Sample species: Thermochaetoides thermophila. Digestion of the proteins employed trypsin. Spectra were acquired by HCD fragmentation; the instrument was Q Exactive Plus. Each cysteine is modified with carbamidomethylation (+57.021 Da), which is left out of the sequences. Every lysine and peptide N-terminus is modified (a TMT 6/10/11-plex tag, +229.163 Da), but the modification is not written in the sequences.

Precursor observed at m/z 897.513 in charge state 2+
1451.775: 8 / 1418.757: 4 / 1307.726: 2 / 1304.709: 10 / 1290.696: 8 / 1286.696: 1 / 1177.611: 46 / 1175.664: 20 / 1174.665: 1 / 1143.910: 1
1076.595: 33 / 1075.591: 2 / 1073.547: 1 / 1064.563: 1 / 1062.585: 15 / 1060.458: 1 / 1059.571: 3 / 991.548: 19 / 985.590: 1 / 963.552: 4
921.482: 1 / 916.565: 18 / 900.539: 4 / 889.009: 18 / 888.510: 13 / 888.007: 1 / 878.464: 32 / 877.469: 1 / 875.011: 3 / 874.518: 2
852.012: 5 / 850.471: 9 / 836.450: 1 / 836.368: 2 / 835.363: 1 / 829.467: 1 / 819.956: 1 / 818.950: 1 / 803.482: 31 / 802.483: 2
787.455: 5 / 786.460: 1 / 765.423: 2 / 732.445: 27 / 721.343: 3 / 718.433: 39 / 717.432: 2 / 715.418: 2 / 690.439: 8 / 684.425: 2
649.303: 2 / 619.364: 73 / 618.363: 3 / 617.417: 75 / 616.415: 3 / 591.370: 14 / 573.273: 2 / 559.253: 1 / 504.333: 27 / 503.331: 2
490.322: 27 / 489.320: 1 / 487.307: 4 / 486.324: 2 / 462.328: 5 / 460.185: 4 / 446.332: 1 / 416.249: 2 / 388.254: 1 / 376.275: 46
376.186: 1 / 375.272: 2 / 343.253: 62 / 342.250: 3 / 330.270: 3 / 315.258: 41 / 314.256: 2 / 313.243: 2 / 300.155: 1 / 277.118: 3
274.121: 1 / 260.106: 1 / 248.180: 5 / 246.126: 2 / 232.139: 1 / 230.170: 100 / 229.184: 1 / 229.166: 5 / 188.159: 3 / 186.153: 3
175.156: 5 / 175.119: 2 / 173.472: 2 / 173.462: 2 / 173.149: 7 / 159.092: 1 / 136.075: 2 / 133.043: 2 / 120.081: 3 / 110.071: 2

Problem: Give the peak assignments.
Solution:
- y1+, 376.275
- y2+, 504.333
- y3+, 617.417
- y4+, 732.445
- y5+, 803.482
- y6+, 916.565
- y7+, 1076.595
- y8+, 1175.664
- y9+, 1304.709
- y10+, 1451.775
- b1+, 343.253
- b2+, 490.322
- b3+, 619.364
- b4+, 718.433
- b5+, 878.464
- b6+, 991.548
- b7+, 1062.585
- b8+, 1177.611
- b9+, 1290.696
- b10+, 1418.757
- y2-H2O+, 486.324
- y2-NH3+, 487.307
- y4-NH3+, 715.418
- y5-NH3+, 786.460
- y7-NH3+, 1059.571
- y9-H2O+, 1286.696
- a1+, 315.258
- a2+, 462.328
- a3+, 591.370
- a4+, 690.439
- a5+, 850.471
- a6+, 963.552
- prec-H2O++, 888.510
- prec-NH3++, 889.009
- int(CL-CO), 246.126
- int(VC), 260.106
- int(CL), 274.121
- int(FE), 277.118
- int(LAD), 300.155
- int(FEV), 376.186
- int(CLAD), 460.185
- imm F, 120.081
- imm C(cam), 133.043
- intact tag, 230.170

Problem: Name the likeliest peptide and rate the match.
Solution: IFEVCLADLQK - 99%

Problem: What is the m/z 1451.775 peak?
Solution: The ion at m/z 1451.775 is y10+, corresponding to the last 10 residues (FEVCLADLQK), charge 1+.

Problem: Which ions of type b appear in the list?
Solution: b1, b2, b3, b4, b5, b6, b7, b8, b9 and b10.